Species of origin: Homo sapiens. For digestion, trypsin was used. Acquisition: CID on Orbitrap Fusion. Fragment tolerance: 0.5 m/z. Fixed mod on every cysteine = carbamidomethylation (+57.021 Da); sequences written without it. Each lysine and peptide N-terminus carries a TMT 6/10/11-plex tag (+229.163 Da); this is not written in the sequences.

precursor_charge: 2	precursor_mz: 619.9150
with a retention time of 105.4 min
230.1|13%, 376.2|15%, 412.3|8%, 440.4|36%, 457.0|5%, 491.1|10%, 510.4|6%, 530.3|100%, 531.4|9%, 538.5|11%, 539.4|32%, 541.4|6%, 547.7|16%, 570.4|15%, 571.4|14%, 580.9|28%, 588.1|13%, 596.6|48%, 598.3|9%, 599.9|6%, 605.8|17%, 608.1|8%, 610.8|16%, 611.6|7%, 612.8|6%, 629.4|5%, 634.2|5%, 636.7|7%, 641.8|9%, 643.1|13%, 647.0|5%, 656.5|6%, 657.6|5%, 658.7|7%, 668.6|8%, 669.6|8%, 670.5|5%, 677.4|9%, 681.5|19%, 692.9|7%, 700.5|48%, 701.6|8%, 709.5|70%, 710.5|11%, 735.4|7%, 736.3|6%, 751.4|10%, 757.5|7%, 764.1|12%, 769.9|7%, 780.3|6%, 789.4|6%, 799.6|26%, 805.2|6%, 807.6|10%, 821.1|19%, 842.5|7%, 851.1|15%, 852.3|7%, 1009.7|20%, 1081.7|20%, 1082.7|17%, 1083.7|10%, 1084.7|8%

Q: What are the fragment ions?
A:
y1 376.2
a2 412.3
b2 440.4
y7(2+) 457.0
y3 530.3
y3+i 531.4
b3 539.4
b4 596.6
precursor-H2O(2+) 610.8
a5 681.5
y5 700.5
y5+i 701.6
b5 709.5
b5+i 710.5
y6 799.6

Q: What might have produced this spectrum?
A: PIVGIPGK 99%

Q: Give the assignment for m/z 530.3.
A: The peak at m/z 530.3 comes from y3, that is, the last 3 residues (PGK), charge 1+.

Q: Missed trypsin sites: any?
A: It has none.

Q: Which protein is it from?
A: Copine-8 (CPNE8, Q86YQ8), residues 134 to 141.